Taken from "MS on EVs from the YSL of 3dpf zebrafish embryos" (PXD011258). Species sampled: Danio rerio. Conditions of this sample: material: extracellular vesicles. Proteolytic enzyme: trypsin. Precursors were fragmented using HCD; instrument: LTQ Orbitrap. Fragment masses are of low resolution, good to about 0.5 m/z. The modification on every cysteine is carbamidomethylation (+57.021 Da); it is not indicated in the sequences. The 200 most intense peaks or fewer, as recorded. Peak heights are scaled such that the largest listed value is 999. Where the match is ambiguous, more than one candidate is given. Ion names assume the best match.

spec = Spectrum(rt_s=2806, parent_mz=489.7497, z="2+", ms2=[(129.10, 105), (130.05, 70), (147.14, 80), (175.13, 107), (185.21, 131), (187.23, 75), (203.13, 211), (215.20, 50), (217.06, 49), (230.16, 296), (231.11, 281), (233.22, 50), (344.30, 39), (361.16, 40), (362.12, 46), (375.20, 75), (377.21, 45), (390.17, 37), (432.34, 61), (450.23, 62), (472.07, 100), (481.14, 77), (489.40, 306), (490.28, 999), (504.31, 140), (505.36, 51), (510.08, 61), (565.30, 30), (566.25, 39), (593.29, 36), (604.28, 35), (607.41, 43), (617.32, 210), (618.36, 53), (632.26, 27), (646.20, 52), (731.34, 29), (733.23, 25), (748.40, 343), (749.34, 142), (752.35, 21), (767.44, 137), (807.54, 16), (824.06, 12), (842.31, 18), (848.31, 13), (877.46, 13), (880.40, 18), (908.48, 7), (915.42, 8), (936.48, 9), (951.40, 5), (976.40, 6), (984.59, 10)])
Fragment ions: 175.13 (y1 +R), 375.20 (y3 +SI), 504.31 (y4 +E), 617.32 (y5 +I), 748.40 (y6 +M), 877.46 (y7 +E), 362.12 (b3 +TEM), 604.28 (b5 +IE), 731.34 (y6-NH3), 203.13 (a2), 505.36 (y4 13C), 618.36 (y5 13C), 749.34 (y6 13C)
Suggested sequence: TEMIESIR
Reliability: 99%
Modifications: none | Molecular formula: C40H71N11O15S | Monoisotopic mass: 977.4852 Da | Explained intensity: 29% | Cleavages seen: 6 of 7 | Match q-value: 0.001 | From protein: Pumilio homolog 3 (pum3, X1WGX5) | Location: 328-335 | Organism: Danio rerio | Neutral mass: 977.485 Da | Residues the ladder does not order: S6-I7